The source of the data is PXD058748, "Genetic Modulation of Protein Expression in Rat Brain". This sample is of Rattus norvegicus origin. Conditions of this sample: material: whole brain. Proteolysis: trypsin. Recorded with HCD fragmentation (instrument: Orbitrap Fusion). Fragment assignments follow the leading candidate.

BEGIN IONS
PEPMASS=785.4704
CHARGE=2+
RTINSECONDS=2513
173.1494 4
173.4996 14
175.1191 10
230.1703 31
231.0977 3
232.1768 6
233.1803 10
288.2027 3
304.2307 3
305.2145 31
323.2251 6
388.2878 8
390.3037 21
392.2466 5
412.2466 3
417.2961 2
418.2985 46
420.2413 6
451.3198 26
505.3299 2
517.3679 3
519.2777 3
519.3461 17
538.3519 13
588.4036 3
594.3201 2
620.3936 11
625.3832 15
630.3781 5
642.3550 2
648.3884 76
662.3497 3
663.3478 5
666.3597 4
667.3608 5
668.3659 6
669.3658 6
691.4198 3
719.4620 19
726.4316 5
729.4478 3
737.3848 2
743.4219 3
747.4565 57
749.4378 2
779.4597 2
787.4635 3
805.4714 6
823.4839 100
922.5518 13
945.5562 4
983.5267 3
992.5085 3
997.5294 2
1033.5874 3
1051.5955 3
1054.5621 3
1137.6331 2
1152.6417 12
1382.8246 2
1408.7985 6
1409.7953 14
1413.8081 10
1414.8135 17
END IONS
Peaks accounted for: y1 (451.3198), y2 (538.3519), y3 (625.3832), y4 (726.4316), y5 (823.4839), y5²⁺ (412.2466), y6 (922.5518), y7 (1051.5955), y8 (1152.6417), b1 (418.2985), b2 (519.3461), b3 (648.3884), b4 (747.4565), b6 (945.5562), y5-H2O (805.4714), y7-H2O (1033.5874), b3-H2O (630.3781), b4-H2O (729.4478), a1 (390.3037), a3 (620.3936), a4 (719.4620), internal TE (231.0977), cleaved tag (305.2145)
Candidate: (tmtpro)-LTEVPTSSK(tmtpro) (secure, 99%)
Modifications: a TMTpro tag on the N-terminus and a TMTpro tag on K9 | Elemental formula: C57[13C]14H122N12[15N]4O22 | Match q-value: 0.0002 | Measured neutral mass: 1568.926 Da | Residues the ladder does not order: none